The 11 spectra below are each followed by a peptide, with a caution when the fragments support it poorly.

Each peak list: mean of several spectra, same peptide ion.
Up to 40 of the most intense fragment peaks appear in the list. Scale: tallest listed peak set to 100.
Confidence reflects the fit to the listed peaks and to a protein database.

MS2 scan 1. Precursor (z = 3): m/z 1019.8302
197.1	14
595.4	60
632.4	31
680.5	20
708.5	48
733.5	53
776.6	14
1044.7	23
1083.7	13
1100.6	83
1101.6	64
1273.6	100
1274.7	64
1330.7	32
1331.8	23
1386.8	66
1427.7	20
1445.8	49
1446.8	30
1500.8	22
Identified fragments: 595.4 -> b6, 632.4 -> y5, 680.5 -> a7, 708.5 -> b7, 733.5 -> y6, 1044.7 -> y18++, 1083.7 -> b10-H2O, 1100.6 -> y9, 1273.6 -> b12, 1274.7 -> b12 isotope, 1330.7 -> y11, 1331.8 -> y11 isotope, 1386.8 -> b13, 1427.7 -> y12-H2O, 1445.8 -> y12, 1446.8 -> y12 isotope
Top candidate: ASISHVIFDMDGLLLDTEGFYTEVQEK
Estimated confidence: good
PTMs: none; Cleavages seen: 10 of 26

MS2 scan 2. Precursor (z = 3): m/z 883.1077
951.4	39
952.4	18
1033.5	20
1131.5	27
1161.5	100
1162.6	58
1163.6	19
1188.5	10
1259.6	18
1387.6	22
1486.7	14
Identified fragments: 951.4 -> y9, 952.4 -> y9 isotope, 1033.5 -> b21-H2O++, 1131.5 -> b11, 1161.5 -> y11, 1162.6 -> y11 isotope, 1188.5 -> b12, 1259.6 -> b13, 1387.6 -> b14, 1486.7 -> b15
Top candidate: DANFYGGHGIVGAQVPLGC[Carbamidomethyl]GLAFAQK
Estimated confidence: tentative

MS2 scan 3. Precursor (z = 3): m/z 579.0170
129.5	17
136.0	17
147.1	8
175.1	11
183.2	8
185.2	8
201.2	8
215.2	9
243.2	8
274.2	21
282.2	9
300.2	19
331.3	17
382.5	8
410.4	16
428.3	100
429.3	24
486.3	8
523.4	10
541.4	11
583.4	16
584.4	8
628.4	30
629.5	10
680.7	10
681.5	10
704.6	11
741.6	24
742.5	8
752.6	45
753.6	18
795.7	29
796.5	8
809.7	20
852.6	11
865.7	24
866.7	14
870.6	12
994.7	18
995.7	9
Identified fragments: 147.1 -> y1, 331.3 -> y3, 410.4 -> y4-H2O, 428.3 -> y4, 429.3 -> y4 isotope, 523.4 -> y5-H2O, 541.4 -> y5, 628.4 -> y6, 629.5 -> y6 isotope, 681.5 -> b7, 741.6 -> y7, 742.5 -> y7 isotope, 752.6 -> b8, 865.7 -> b9, 866.7 -> b9 isotope, 870.6 -> y8, 994.7 -> b10, 995.7 -> b10 isotope
Top candidate: AGTLKPIAIELSLPPSK
Estimated confidence: firm
PTMs: none; Cleavages seen: 9 of 16

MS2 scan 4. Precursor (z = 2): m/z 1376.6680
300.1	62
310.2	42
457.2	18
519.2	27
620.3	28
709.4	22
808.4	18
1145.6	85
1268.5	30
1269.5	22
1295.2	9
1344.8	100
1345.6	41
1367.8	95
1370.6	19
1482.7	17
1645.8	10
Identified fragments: 300.1 -> b3, 519.2 -> y4, 620.3 -> y5, 1268.5 -> y12, 1269.5 -> y12 isotope, 1367.8 -> parent-H2O++, 1482.7 -> y14, 1645.8 -> y15
Top candidate: ELGVPIVM[Oxidation]HDYLTGGFTANTTLSHY
Estimated confidence: good
PTMs: oxidation on M8; Cleavages seen: 6 of 24; Taxon: Zea mays

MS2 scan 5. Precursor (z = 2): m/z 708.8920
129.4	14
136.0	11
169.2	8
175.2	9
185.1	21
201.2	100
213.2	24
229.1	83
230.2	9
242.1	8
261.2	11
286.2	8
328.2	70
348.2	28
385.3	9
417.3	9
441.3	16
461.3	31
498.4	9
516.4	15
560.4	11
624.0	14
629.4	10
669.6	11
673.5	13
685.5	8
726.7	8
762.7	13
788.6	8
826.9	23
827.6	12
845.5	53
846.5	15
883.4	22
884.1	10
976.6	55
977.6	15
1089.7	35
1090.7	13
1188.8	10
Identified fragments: 201.2 -> a2, 229.1 -> b2, 261.2 -> y2, 328.2 -> b3, 348.2 -> y3, 441.3 -> b4, 461.3 -> y4, 560.4 -> y5, 629.4 -> b6, 673.5 -> y6, 788.6 -> y7, 845.5 -> y8, 846.5 -> y8 isotope, 976.6 -> y9, 977.6 -> y9 isotope, 1089.7 -> y10, 1090.7 -> y10 isotope, 1188.8 -> y11
Top candidate: DIVLMGDLVLSNK
Estimated confidence: firm
PTMs: none; Cleavages seen: 10 of 12

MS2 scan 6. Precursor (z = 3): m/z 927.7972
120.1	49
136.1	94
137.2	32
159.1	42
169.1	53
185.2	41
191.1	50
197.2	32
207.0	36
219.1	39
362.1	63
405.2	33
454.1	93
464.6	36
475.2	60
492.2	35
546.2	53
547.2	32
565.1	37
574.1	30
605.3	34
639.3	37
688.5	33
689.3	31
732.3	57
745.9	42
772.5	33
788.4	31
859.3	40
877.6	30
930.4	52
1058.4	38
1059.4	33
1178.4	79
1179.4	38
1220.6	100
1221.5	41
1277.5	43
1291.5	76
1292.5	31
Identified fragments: 120.1 -> imm F, 136.1 -> imm Y, 159.1 -> imm W, 191.1 -> a2, 219.1 -> b2, 362.1 -> y4, 405.2 -> b4, 464.6 -> y9++, 475.2 -> y5, 492.2 -> b5, 546.2 -> y6, 605.3 -> b6, 732.3 -> y7, 745.9 -> b14++, 772.5 -> b15-H2O++, 859.3 -> y16++, 1220.6 -> y11, 1221.5 -> y11 isotope, 1291.5 -> y12, 1292.5 -> y12 isotope
Top candidate: AFADSISN[Deamidated]WADVVIAYEPVWAIGTGK
Estimated confidence: firm
PTMs: deamidation on N8; Cleavages seen: 12 of 25

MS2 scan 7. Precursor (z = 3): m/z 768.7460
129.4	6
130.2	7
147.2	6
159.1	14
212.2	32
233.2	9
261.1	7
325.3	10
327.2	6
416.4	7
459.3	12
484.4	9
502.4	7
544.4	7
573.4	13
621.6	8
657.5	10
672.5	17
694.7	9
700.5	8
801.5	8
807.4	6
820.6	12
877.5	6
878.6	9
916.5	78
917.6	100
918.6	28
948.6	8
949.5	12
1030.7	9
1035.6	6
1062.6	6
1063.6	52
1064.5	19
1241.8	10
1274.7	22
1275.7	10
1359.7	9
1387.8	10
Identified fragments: 130.2 -> y1-NH3, 147.2 -> y1, 327.2 -> y3-H2O, 416.4 -> y4, 484.4 -> b4, 544.4 -> y5, 621.6 -> y11++, 657.5 -> y6, 672.5 -> a6, 694.7 -> b12++, 700.5 -> b6, 801.5 -> b7, 820.6 -> y7, 916.5 -> b8, 917.6 -> y8, 918.6 -> y8 isotope, 1030.7 -> y9, 1035.6 -> a9, 1063.6 -> b9, 1064.5 -> b9 isotope, 1241.8 -> y11, 1274.7 -> b11, 1275.7 -> b11 isotope, 1359.7 -> a12, 1387.8 -> b12
Top candidate: DRVLSETDFPNLPYLQAVVK
Estimated confidence: firm
PTMs: none; Cleavages seen: 12 of 19

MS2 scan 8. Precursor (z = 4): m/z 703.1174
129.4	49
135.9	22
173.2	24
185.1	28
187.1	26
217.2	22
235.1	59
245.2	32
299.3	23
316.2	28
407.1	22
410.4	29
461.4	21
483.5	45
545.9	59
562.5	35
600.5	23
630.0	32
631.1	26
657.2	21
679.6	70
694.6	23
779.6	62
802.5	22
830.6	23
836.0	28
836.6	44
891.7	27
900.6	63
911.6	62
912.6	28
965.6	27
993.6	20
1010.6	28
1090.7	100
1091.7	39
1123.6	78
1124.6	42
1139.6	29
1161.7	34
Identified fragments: 217.2 -> y2-NH3, 461.4 -> y5, 562.5 -> y11++, 679.6 -> y13++, 779.6 -> y15++, 836.0 -> y16++, 891.7 -> y17-H2O++, 900.6 -> y17++, 911.6 -> y9 or b9, 993.6 -> b10-NH3, 1010.6 -> b10, 1090.7 -> y21++, 1123.6 -> y11, 1124.6 -> y11 isotope, 1139.6 -> b11
Top candidate: DDGTLKPLAVELSLPHPDGQQHGAVSK
Estimated confidence: firm
PTMs: none; Cleavages seen: 7 of 26

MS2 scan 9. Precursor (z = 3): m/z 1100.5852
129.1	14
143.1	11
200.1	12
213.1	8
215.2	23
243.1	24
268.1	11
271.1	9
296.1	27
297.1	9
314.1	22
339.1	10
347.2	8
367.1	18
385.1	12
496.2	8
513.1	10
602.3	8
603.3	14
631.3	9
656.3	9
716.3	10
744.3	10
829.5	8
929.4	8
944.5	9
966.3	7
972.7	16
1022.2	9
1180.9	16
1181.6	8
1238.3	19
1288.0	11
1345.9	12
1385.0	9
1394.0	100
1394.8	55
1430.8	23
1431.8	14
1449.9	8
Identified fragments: 129.1 -> y1-H2O, 215.2 -> a2, 243.1 -> b2, 296.1 -> b3-H2O, 314.1 -> b3, 347.2 -> y3, 367.1 -> b4-H2O, 385.1 -> b4, 496.2 -> b5-H2O, 603.3 -> y6, 716.3 -> y7, 829.5 -> y8, 929.4 -> y27+++, 944.5 -> y9, 972.7 -> y19++, 1022.2 -> y20++, 1180.9 -> y23++, 1238.3 -> y24++, 1288.0 -> y25++, 1394.0 -> y27++, 1430.8 -> y13, 1431.8 -> y13 isotope
Top candidate: ELAAQ[Deamidated]PDVDGFLVGGASLKPEFIDIINAATVK
Estimated confidence: good
PTMs: deamidation on Q5; Cleavages seen: 15 of 31; Taxon: Zea mays

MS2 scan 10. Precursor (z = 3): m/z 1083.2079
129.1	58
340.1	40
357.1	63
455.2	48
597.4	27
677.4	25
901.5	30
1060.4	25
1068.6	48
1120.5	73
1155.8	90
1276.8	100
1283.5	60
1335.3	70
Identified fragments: 129.1 -> b2, 597.4 -> y17+++, 677.4 -> b7-H2O, 1120.5 -> y11, 1155.8 -> y21++, 1276.8 -> y23++, 1283.5 -> y12
Top candidate: AGLPLQDLEFVQ[Deamidated]FHPTGIYGAGC[Carbamidomethyl]LITEGSR
Estimated confidence: tentative
Next best: AGLPLQ[Deamidated]DLEFVQFHPTGIYGAGC[Carbamidomethyl]LITEGSR - speculative
The site of the modification is ambiguous.

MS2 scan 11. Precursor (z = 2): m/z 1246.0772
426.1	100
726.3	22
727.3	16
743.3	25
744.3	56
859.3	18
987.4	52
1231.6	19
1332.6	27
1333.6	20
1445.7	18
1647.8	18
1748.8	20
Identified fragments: 426.1 -> b4-H2O, 726.3 -> b6-NH3, 743.3 -> b6, 744.3 -> y7, 859.3 -> y8, 987.4 -> y10, 1231.6 -> y12, 1332.6 -> y13, 1333.6 -> y13 isotope, 1445.7 -> y14, 1647.8 -> y16, 1748.8 -> y17
Top candidate: DNLTLWTSDLTEDGADEGKDAPK
Estimated confidence: good
PTMs: none; Cleavages seen: 8 of 22

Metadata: Sampled organism(s): Zea mays. Fragmentation | HCD. The fragment scans are low resolution (about ±0.5 m/z).